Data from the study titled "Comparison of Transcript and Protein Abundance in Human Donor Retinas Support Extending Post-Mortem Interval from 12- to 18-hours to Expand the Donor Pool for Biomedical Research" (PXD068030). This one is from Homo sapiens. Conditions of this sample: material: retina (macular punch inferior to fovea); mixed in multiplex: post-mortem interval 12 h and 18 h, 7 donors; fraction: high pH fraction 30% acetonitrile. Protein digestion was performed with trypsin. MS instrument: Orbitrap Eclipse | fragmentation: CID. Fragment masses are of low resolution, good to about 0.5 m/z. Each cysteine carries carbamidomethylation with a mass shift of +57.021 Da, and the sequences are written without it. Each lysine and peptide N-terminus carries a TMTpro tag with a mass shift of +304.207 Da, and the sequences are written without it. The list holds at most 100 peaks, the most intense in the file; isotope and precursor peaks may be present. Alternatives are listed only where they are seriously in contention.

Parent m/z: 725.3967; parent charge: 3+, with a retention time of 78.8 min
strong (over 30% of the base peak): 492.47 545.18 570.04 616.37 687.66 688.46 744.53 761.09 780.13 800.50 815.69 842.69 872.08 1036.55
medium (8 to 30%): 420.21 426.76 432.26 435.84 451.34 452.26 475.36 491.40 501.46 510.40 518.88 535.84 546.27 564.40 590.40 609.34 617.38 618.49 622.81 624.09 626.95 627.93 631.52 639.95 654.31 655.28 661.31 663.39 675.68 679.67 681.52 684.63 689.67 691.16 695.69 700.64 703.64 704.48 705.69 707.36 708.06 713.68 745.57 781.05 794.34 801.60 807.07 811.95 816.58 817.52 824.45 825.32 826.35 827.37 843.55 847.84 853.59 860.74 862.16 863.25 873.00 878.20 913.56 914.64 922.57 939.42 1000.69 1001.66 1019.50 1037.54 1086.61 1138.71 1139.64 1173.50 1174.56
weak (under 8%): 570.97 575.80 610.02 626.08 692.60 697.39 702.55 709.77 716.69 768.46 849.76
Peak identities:
y3	432.26
y4	545.18
y5	616.37
y7	800.50
y8	913.56
y10	1138.71
y10^2	570.04
y11^2	626.95
y12^2	691.16
b3	663.39
b5	922.57
b6	1036.55
b8^2	631.52
b9^2	687.66
b10^2	744.53
b11^2	780.13
b12^2	815.69
b13^2	872.08
b15^2	1000.69
b6-17	1019.50
y4 isotope	546.27
y5 isotope	617.38
y7 isotope	801.60
y8 isotope	914.64
b6 isotope	1037.54
y10 isotope	1139.64
Match: VQMMQNPQILAALQER
Confidence: 99%
Elemental formula: C87[13C]7H161N25[15N]2O27S2 | Explained intensity: 43% | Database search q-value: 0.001 | Protein match: Nucleosome assembly protein 1-like 1 (NAP1L1, P55209) | Location: 40-55 | Precursor neutral mass: 2173.168 Da | Termini: one end was not made by the enzyme | Order not shown by the fragments: V1-M3, P7-Q8, Q14-E15